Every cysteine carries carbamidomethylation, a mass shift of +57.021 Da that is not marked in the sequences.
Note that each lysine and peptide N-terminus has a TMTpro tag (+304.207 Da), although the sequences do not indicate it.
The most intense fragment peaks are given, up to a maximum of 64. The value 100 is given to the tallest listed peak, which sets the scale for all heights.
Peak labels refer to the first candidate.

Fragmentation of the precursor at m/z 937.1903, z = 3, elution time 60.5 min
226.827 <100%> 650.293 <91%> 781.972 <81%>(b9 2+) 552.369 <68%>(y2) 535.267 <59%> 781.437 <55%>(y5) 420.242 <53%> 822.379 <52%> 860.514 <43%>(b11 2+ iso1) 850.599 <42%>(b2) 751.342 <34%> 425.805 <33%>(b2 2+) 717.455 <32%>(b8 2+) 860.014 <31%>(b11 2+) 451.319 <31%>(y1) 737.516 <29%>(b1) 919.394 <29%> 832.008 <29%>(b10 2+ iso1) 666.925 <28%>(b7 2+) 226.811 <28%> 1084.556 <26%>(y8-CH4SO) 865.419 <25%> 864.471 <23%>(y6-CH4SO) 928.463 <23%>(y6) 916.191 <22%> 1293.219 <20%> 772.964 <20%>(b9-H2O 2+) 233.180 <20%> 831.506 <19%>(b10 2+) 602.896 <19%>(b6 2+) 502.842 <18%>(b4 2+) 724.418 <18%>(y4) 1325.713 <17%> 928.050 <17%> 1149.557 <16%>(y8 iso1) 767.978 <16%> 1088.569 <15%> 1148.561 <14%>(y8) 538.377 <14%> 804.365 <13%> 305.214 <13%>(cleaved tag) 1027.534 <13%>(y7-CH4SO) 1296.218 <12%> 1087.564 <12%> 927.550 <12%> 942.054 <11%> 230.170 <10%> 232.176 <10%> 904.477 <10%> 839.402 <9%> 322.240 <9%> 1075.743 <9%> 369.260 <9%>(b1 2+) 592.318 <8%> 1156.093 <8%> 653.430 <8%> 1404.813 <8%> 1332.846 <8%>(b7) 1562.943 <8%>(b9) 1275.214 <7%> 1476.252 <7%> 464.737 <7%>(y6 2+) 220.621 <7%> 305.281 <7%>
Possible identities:
- KLPGVTQTEVGYM[Oxidation]GGDTK 99%
Modifications: oxidation on M13; Monoisotopic mass: 2808.5513 Da; Error: -0.8 ppm; Intensity explained: 49%; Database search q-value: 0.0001; Protein match: Peptide methionine sulfoxide reductase MsrA (msrA, Q6MP12); Neutral mass: 2808.549 Da; Residues the ladder does not order: P3-G4, V5-T6, G15-D16

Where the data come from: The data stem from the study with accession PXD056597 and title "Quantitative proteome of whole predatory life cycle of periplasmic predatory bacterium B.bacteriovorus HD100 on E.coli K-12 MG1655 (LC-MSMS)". Organism: Bdellovibrio bacteriovorus HD100. Conditions of this sample: strain: HD100 and K-12 MG1655; material: cell pellet; genotype: wild type; medium: Ca/HEPES buffer. Proteolysis was carried out with trypsin. For these measurements the instrument was Orbitrap Fusion Lumos.